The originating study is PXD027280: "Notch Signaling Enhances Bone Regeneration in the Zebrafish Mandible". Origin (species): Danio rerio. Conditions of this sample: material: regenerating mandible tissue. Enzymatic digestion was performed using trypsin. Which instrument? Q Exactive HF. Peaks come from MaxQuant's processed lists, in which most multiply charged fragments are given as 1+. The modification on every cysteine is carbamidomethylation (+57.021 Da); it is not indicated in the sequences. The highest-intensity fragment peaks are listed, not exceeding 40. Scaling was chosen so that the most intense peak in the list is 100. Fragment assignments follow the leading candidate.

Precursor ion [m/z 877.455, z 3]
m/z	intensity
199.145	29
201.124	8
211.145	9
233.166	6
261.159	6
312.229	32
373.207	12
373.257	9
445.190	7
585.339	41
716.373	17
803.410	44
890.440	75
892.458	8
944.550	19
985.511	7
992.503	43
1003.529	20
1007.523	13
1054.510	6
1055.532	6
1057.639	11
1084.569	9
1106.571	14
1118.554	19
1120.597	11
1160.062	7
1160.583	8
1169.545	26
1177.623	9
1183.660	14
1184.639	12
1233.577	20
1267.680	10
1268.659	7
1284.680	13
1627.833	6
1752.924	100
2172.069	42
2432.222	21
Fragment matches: 373.257 (y3), 585.339 (y5), 716.373 (y6), 803.410 (y7), 890.440 (y8), 1003.529 (y9), 1118.554 (y10), 1233.577 (y11), 2172.069 (y19), 1160.062 (y20^2+), 2432.222 (y21), 199.145 (b2), 312.229 (b3), 1084.569 (b9), 1183.660 (b10), 1284.680 (b11), 1627.833 (b14), 985.511 (y9-H2O), 1267.680 (b11-NH3), 201.124 (int(VT)), 233.166 (int(LF-CO)), 261.159 (int(LF)), 445.190 (int(TLDD))
Proposed peptides: {"VVLFPDRQEVTLDDLSSMPDVVR": "99%"}
Calculated monoisotopic mass: 2629.3422 Da
Share of listed intensity explained: 60%
Bonds covered: 14 of 22
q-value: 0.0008
Protein: Ubiquitin carboxyl-terminal hydrolase (usp5, Q1MT86)
Order not fixed by the main ion series: P5-E9, P19-D20, V21-R23